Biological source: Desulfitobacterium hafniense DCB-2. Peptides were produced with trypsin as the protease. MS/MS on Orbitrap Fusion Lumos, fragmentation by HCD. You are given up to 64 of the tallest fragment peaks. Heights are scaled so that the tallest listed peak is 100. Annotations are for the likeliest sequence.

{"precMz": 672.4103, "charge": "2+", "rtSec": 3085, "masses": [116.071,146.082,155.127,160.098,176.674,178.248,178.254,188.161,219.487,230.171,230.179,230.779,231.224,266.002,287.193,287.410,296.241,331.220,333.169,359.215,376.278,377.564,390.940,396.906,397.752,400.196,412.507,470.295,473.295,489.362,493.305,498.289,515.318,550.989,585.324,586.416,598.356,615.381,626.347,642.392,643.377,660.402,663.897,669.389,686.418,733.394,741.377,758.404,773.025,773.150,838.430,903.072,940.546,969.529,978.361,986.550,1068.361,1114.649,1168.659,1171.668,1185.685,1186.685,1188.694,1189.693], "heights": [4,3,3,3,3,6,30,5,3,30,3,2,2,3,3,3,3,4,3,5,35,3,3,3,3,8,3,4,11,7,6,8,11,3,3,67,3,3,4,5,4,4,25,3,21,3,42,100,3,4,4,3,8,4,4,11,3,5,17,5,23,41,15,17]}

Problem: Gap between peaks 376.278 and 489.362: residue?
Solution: The residue mass of leucine or isoleucine (L/I) is 113.084, which matches the gap of 113.084.

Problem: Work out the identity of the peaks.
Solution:
m/z 230.171: intact tag
m/z 331.220: a1+
m/z 359.215: b1+
m/z 376.278: y1+
m/z 400.196: internal RQD
m/z 489.362: y2+
m/z 493.305: y6++
m/z 498.289: b2-NH3+
m/z 515.318: b2+
m/z 586.416: y3+
m/z 615.381: a3+
m/z 626.347: b3-NH3+
m/z 643.377: b3+
m/z 663.897: precursor-NH3++
m/z 741.377: b4-NH3+
m/z 758.404: b4+
m/z 838.430: b5-NH3+

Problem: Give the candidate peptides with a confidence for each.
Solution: [+229.1629]-ERQDPIK[+229.1629] - strong

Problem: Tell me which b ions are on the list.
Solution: b1, b2, b3 and b4.

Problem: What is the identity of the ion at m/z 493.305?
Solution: Ion: y6++. m/z: 493.305. Corresponds to the last 6 residues (RQDPIK), charge 2+.

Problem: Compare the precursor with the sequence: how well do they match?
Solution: Since the calculated m/z is 672.4060, the error works out to +6.4 ppm.